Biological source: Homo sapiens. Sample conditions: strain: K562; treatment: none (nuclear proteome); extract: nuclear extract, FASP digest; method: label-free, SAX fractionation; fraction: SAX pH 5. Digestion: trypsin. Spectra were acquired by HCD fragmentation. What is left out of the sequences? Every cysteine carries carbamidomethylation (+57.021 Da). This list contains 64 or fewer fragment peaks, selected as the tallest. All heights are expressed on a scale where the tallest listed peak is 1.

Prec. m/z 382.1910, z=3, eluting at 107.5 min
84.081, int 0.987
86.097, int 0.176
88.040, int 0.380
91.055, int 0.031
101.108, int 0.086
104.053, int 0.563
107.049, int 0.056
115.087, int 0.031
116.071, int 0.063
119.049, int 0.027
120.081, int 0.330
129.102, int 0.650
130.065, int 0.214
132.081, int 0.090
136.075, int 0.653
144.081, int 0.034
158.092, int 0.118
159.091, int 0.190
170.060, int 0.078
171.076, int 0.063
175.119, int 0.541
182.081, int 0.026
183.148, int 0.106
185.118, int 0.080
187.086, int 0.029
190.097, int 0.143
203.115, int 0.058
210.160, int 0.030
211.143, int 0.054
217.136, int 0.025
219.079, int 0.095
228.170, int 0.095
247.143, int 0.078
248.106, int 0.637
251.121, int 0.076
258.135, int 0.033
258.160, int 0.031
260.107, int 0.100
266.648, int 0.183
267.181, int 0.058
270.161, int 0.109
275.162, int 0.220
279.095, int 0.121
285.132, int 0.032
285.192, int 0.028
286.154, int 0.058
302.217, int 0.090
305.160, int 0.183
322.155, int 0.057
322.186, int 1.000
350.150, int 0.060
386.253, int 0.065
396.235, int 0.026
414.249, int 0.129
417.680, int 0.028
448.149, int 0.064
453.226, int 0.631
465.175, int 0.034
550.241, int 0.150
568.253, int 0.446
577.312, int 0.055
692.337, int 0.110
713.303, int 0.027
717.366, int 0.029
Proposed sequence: KVWYDMFR [99%]
Protein match: Zinc finger matrin-type protein 5 (ZMAT5, Q9UDW3) | Location: 35-42 | Species: Homo sapiens
Ions assigned: 84.081 is imm. K-NH3 | 88.040 is imm. D | 101.108 is a(1) | 104.053 is imm. M | 120.081 is imm. F | 136.075 is imm. Y | 158.092 is y(1)-NH3 | 159.091 is imm. W | 175.119 is y(1) | 210.160 is b(2)-H2O | 211.143 is b(2)-NH3 | 228.170 is b(2) | 258.160 is int VW-CO | 279.095 is int YD | 286.154 is int VW | 305.160 is y(2)-NH3 | 322.155 is int WY-CO | 322.186 is y(2) | 350.150 is int WY | 386.253 is a(3) | 396.235 is b(3)-H2O | 414.249 is b(3) | 453.226 is y(3) | 465.175 is int WYD | 550.241 is y(4)-H2O | 568.253 is y(4) | 577.312 is b(4) | 692.337 is b(5) | 713.303 is y(5)-H2O